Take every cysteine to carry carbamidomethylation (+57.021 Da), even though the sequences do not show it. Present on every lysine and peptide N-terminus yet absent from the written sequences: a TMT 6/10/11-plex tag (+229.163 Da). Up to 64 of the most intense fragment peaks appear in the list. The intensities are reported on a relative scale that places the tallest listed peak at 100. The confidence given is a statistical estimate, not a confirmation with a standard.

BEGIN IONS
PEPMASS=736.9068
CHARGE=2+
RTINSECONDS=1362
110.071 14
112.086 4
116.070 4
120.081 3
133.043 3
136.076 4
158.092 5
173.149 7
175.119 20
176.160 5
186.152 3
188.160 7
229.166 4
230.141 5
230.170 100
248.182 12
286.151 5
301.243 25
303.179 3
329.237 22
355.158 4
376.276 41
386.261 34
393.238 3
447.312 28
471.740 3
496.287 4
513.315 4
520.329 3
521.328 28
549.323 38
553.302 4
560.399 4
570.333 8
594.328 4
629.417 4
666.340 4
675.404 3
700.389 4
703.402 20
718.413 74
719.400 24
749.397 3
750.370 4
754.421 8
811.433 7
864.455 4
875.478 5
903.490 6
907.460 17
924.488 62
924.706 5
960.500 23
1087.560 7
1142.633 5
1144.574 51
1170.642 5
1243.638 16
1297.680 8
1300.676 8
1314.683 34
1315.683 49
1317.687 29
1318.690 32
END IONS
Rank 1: VGYP(+15.99)GPSGPLGAR - 90%
Theoretical neutral mass: 1471.7986 Da
Bonds covered: 9 of 12
Protein: Complement C1q subcomponent subunit A (C1QA, P02745)
Species: Homo sapiens
Observed mass: 1471.799 Da
Interpreted peaks: 175.12 (y1), 303.18 (y3), 513.32 (y5), 570.33 (y6), 754.42 (y8), 811.43 (y9), 924.49 (y10), 1087.56 (y11), 1144.57 (y12), 329.24 (b1), 386.26 (b2), 549.32 (b3), 719.40 (b5), 903.49 (b7), 960.50 (b8), 1170.64 (b10), 158.09 (y1-NH3), 286.15 (y3-NH3), 496.29 (y5-NH3), 553.30 (y6-NH3), 907.46 (y10-NH3), 301.24 (a1), 521.33 (a3), 875.48 (a7), 112.09 (imm R-NH3), 136.08 (imm Y), 230.17 (intact tag)

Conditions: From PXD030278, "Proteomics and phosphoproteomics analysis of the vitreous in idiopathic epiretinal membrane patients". The sample was taken from Homo sapiens. Sample conditions: material: vitreous humor. Cleavage enzyme: trypsin. Fragmentation was carried out by HCD, with Orbitrap Exploris 480 as the instrument.